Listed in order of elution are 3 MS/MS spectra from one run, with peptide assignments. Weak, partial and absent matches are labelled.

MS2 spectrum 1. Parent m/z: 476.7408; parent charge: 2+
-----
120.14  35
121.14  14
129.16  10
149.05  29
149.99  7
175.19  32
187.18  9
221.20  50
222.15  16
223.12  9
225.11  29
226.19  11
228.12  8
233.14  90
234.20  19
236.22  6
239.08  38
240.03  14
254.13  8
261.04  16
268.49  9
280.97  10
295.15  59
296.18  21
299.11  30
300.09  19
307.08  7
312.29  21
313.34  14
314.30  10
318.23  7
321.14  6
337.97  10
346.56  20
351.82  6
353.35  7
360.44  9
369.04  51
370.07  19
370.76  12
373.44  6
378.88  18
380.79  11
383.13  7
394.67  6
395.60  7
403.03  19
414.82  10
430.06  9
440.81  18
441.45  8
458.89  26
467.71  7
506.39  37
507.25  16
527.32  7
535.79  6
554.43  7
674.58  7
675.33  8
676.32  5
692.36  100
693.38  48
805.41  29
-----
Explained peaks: -
Best match: unidentified

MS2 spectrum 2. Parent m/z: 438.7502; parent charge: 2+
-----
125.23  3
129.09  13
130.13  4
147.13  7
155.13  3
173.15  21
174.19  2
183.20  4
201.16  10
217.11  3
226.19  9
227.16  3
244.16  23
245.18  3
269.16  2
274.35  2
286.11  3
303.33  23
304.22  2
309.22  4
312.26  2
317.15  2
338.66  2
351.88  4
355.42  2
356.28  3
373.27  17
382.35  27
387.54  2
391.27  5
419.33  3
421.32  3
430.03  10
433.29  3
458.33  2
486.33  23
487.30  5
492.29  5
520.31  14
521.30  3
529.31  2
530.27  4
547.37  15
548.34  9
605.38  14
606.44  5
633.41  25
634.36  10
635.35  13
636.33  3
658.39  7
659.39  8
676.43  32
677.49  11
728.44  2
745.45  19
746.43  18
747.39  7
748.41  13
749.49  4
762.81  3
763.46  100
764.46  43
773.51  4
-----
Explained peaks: -
Best match: no peptide assigned

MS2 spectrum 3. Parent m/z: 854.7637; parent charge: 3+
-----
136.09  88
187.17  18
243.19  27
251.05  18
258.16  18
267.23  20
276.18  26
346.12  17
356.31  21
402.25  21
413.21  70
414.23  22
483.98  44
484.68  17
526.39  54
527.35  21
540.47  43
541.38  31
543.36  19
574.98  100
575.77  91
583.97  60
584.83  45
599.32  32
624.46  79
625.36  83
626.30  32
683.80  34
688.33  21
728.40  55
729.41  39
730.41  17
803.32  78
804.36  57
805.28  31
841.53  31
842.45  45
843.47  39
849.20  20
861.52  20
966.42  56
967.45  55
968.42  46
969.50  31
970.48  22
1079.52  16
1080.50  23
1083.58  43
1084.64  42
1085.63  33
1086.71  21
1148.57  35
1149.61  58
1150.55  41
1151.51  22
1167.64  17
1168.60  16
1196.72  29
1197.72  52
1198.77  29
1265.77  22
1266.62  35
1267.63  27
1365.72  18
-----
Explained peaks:
- y9+, 1080.50
- y12+, 1365.72
- y12++, 683.80
- y18+++, 688.33
- b4++, 187.17
- b5++, 251.05
- b8+, 842.45
- b11+, 1197.72
- b11++, 599.32
- prec-H2O+++, 849.20
- b11+ M+1, 1198.77
Best match: ASLTKHFGLLETALEEEDLASC[Carbamidomethyl]K
Conf.: probable, 90%
Lower-ranked matches: none close
Elemental formula: C111H180N28O39S
Precursor mass error: +0.4 ppm
Bond coverage: 5 of 22

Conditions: Sample source (organism): Homo sapiens. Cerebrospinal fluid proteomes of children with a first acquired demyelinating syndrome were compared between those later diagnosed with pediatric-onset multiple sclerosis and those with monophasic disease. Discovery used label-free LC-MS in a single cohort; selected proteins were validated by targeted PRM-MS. Sample conditions: material: cerebrospinal fluid; time: first demyelinating attack. Protein cleavage by trypsin. What were the spectra measured on? Orbitrap Fusion. Fragments were measured at unit resolution, so match them within 0.5 m/z.